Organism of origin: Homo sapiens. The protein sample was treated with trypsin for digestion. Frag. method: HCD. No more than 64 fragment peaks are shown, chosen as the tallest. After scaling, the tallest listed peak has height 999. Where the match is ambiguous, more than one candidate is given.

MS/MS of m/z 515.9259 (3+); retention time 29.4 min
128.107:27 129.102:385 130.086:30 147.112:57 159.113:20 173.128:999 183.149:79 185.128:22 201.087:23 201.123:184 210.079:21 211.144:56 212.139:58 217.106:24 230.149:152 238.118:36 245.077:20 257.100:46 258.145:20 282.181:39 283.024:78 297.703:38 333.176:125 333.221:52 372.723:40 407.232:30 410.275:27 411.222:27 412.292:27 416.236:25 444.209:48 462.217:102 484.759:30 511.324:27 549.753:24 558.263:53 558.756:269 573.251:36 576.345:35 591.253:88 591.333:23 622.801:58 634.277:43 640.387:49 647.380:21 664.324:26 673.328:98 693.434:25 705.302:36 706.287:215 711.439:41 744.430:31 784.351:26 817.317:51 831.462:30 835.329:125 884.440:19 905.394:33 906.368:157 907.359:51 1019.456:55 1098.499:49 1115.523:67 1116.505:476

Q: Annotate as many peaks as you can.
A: 147.112 [y1], 333.176 [y3], 462.217 [y4], 706.287 [y6], 835.329 [y7], 906.368 [y8], 1019.456 [y9], 1116.505 [y10], 558.756 [y10 2+], 622.801 [y11 2+], 673.328 [y12 2+], 201.123 [b2], 711.439 [b7], 129.102 [y1-H2O], 130.086 [y1-NH3], 258.145 [y2-H2O], 444.209 [y4-H2O], 573.251 [y5-H2O], 817.317 [y7-H2O], 1098.499 [y10-H2O], 549.753 [y10-H2O 2+], 664.324 [y12-H2O 2+], 693.434 [b7-H2O], 173.128 [a2], 183.149 [int. PL-CO], 185.128 [int. LA], 201.087 [int. AE], 211.144 [int. PL], 212.139 [int. TK-H2O], 230.149 [int. TK], 245.077 [int. EN(deam)], 282.181 [int. PLA], 410.275 [int. KPLA], 411.222 [int. PLAE]

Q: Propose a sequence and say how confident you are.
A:
- SLTKPLAEN(deam)EEGEK (confident, 99%)

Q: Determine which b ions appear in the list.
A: b2 and b7.

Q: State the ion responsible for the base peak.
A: The peak at m/z 173.128 is assigned to a2, which represents the first 2 residues (SL), charge 1+, minus CO.

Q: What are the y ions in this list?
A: y1, y3, y4, y6, y7, y8, y9, y10, y11 and y12.

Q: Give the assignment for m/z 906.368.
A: The annotation at m/z 906.368 is y8, which stands for the last 8 residues (AENEEGEK), charge 1+.